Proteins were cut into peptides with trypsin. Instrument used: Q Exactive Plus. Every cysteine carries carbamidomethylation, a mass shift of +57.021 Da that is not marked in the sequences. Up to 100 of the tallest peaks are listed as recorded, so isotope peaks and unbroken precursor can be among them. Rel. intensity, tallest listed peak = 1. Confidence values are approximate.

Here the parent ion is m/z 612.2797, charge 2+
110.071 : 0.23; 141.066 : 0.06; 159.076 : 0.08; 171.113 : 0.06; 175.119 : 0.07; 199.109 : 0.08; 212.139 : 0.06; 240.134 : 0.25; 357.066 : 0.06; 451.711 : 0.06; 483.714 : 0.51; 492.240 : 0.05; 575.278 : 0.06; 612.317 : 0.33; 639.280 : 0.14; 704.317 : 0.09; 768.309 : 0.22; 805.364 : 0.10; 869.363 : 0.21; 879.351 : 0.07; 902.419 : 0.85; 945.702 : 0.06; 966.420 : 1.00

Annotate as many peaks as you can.
175.119 → y1
492.240 → y4
639.280 → y5
768.309 → y6
869.363 → y7
966.420 → y8
483.714 → y8^2
159.076 → b2
575.278 → y5-CH4SO
704.317 → y6-CH4SO
805.364 → y7-CH4SO
902.419 → y8-CH4SO
141.066 → b2-H2O
240.134 → b3-H2O
171.113 → internal-PT-CO
199.109 → internal-PT

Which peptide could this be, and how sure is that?
GTVPTEM[Oxidation]STER [almost certain]